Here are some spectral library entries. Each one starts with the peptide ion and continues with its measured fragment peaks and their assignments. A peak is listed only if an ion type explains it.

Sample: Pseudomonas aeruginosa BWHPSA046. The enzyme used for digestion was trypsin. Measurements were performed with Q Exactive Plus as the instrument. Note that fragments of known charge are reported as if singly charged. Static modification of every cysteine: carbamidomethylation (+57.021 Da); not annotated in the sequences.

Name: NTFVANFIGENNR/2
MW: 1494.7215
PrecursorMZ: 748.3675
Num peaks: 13
120.081 100 immonium F
175.119 41 y1
198.087 14 b2-H2O
216.099 32 b2
345.155 16 b3-H2O
363.167 32 b3
589.269 27 y5
702.355 36 y6
849.420 19 y7
963.462 45 y8
1034.502 100 y9
1133.558 51 y10
1280.628 18 y11
Est. probability: 0.99

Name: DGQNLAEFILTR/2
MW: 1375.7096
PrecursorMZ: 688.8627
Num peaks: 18
101.072 24 immonium Q
102.056 6 immonium E
120.081 20 immonium F
173.056 15 b2
175.120 16 y1
228.135 13 NL internal
276.168 6 y2
283.103 8 b3-H2O
301.114 8 b3
389.251 17 y3
398.131 11 b4-NH3
415.161 16 b4
649.396 38 y5
778.446 41 y6
849.483 100 y7
962.560 16 y8
1059.588 6 y9-NH3
1076.599 33 y9
Est. probability: 0.99

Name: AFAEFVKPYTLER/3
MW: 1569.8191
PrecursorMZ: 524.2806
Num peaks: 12
120.081 100 immonium F
136.076 10 immonium Y
175.119 17 y1
191.118 49 a2
219.112 23 b2
348.154 22 FAE internal
632.334 6 y10-H2O 2+
778.407 87 y6
906.503 15 y7
1152.645 10 y9
1281.675 12 y10
1352.724 22 y11
Est. probability: 0.99

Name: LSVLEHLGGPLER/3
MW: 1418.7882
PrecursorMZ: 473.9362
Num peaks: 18
110.071 43 immonium H
158.092 10 y1-NH3
159.113 11 SV-CO internal
173.129 32 a2
175.118 50 y1
187.108 15 SV internal
201.123 37 b2
251.150 8 HL internal
504.265 11 y9 2+
560.808 25 y10 2+
571.317 9 y5
628.343 100 y6
644.855 11 y12-H2O 2+
741.420 68 y7
878.486 65 y8
1007.527 15 y9
1219.675 30 y11
1306.706 73 y12
Est. probability: 0.99

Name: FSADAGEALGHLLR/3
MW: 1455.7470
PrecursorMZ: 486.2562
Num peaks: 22
110.072 22 immonium H
120.081 100 immonium F
131.081 6 SA-CO internal
141.065 4 SA-H2O internal
159.077 16 SA internal
175.119 17 y1
187.072 9 AD internal
207.113 19 a2
217.098 6 b2-H2O
235.108 13 b2
258.108 7 ADA internal
274.105 4 SAD internal
288.202 5 y2
390.251 5 y7 2+
401.283 4 y3
518.799 9 y10 2+
538.345 7 y4
576.314 8 y11 2+
595.365 31 y5
708.452 24 y6
779.490 30 y7
965.544 26 y9
Est. probability: 0.99